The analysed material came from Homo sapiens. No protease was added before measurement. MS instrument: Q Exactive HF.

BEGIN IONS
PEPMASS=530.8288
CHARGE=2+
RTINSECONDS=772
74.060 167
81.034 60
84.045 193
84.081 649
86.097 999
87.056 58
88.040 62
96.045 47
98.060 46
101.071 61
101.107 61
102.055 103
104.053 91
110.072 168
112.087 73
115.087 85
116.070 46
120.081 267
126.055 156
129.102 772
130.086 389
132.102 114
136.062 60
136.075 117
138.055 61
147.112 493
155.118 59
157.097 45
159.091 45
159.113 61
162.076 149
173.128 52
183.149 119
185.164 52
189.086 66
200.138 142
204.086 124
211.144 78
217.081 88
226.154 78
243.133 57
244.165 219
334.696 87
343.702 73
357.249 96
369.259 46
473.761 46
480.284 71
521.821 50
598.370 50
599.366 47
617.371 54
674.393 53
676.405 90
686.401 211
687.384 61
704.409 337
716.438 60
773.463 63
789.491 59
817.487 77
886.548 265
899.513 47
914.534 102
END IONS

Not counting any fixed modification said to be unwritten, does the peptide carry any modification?
No modifications to list.

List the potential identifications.
RVIFTSPIK - very likely

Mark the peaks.
immonium T at 74.060; immonium K-17 at 84.081; immonium L/I at 86.097; immonium K at 101.107; immonium R-17 at 112.087; immonium F at 120.081; y1-18 at 129.102; y1-17 at 130.086; y1 at 147.112; b6-18^2 at 343.702; y3 at 357.249; b3 at 369.259; precursor-18^2 at 521.821; b5-18 at 599.366; b5 at 617.371; y6-18 at 674.393; b6-18 at 686.401; b6-17 at 687.384; b6 at 704.409; y8-18 at 886.548; b8 at 914.534

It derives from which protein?
Exosome RNA helicase MTR4 (MTREX, P42285), residues 184 to 192.

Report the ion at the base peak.
Peak m/z 86.097 -> immonium L/I: the immonium ion of leucine or isoleucine.

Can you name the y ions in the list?
y1 and y3.